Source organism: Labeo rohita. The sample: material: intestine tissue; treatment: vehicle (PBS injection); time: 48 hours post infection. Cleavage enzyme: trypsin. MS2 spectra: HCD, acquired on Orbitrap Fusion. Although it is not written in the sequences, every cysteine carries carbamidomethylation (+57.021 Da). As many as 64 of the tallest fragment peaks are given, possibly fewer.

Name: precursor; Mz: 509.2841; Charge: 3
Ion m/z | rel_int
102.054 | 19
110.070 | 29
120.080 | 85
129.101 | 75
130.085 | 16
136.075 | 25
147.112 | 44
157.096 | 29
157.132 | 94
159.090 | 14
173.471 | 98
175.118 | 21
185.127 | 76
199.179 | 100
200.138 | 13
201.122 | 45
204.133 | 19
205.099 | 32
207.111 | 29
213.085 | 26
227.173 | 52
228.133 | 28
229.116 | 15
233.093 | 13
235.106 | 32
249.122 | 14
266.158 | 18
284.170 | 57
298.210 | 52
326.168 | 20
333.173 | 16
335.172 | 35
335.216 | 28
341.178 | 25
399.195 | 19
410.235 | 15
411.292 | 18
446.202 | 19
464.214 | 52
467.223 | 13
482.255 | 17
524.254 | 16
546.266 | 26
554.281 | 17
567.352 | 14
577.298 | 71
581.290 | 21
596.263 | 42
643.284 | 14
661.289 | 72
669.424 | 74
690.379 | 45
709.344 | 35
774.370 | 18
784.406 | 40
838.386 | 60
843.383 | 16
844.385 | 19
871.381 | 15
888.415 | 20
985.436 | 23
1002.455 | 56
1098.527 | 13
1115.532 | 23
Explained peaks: y1 +K = 147.112 | y2 +H = 284.170 | y3 +D = 399.195 | y4 +F = 546.266 | y5 +D = 661.289 | y6 +I = 774.370 | y7 +N = 888.415 | y8 +N = 1002.455 | y9 +I = 1115.532 | b2 +LA = 185.127 | b3 +L = 298.210 | b4 +L = 411.292 | y1-H2O = 129.101 | y1-NH3 = 130.085 | y2-H2O = 266.158 | y5-H2O = 643.284 | y7-NH3 = 871.381 | y8-NH3 = 985.436 | y9-NH3 = 1098.527 | a2 = 157.132 | immonium H = 110.070 | immonium F = 120.080
Top candidate: LALLINNIDFDHK - 99%
Molecular formula: C70H112N18O20
Precursor error: +0.3 ppm
Matched intensity: 39%
Cleavages seen: 11 of 12
Neutral mass: 1524.830 Da
Apparently also in the isolation window: TLHDELEIIEGMK, charge 3, m/z 509.93; its peaks: y3 = 335.172 | y4 = 464.214 | b4 = 467.223 | y5 = 577.298 | b5 = 596.263 | y6 = 690.379 | b6 = 709.344 | b7 = 838.386